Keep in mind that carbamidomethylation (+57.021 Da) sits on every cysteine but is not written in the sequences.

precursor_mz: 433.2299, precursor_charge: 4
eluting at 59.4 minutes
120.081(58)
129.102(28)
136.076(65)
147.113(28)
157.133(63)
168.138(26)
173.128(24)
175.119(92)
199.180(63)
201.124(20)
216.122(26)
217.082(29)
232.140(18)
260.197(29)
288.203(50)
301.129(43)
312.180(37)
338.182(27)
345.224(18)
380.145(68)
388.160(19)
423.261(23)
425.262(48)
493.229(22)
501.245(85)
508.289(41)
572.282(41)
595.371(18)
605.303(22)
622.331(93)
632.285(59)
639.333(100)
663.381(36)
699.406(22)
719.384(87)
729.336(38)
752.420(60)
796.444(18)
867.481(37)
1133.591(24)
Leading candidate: ALLSPDHEASNGLIHR
Chance of being right: 90%
Alternative assignments: nothing close
Molecular formula: C74H120N24O24; Share of listed intensity explained: 20%; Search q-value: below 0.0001; Source protein: Transforming growth factor-beta-induced protein ig-h3 (A0A3Q0KT37); Location: 195-210
Assignments:
y1	175.12
a2	157.13
y3	425.26
y8	867.48
y2	312.18
y10	1133.59
y7	796.44
y5	595.37
Probably mixed in: YHSLAPMYYR/3 at m/z 434.21, with b2 301.13, y2 338.18, b3 388.16, b4 501.25, b5 572.28, y4 632.29, y5 729.34

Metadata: In terms of species, the sample is from Schistosoma mansoni. Peptides were produced with trypsin as the protease.